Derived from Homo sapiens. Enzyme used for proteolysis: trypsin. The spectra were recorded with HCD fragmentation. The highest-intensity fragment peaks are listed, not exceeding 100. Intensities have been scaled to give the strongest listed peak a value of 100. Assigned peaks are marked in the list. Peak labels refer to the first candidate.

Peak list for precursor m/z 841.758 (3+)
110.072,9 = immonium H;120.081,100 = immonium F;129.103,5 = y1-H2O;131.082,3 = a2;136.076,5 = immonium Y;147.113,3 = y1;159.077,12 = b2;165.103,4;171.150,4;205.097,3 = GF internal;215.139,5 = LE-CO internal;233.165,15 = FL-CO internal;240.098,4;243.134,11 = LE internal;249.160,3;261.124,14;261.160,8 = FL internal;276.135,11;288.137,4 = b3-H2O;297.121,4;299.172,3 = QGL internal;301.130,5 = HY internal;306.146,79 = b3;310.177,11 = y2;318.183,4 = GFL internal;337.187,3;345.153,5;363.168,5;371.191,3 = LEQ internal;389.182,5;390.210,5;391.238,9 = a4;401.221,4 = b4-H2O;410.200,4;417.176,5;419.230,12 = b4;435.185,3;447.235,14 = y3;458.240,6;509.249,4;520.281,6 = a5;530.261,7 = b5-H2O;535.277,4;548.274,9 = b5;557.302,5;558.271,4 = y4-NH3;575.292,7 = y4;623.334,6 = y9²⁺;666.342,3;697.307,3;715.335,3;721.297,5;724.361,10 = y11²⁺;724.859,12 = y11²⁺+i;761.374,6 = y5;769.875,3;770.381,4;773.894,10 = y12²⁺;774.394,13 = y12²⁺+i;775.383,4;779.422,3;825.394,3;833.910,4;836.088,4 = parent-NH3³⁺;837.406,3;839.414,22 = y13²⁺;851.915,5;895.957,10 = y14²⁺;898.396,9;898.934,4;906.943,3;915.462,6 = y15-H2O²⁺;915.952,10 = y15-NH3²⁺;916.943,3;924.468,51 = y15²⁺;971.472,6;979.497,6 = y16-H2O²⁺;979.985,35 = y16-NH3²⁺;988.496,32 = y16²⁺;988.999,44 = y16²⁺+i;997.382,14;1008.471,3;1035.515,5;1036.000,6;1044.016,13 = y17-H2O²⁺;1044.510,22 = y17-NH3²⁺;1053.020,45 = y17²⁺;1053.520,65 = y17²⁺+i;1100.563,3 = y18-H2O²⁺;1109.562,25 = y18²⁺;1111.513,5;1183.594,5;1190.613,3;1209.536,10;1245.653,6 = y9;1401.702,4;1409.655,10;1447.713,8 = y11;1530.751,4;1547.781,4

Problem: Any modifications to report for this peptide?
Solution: No, none to report.

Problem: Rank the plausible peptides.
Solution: TGFLEQGLMVSDTNRLWQHYK
Match probability: 0.99

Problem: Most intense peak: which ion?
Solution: The identity of the m/z 120.081 peak is immonium F: the immonium ion of phenylalanine.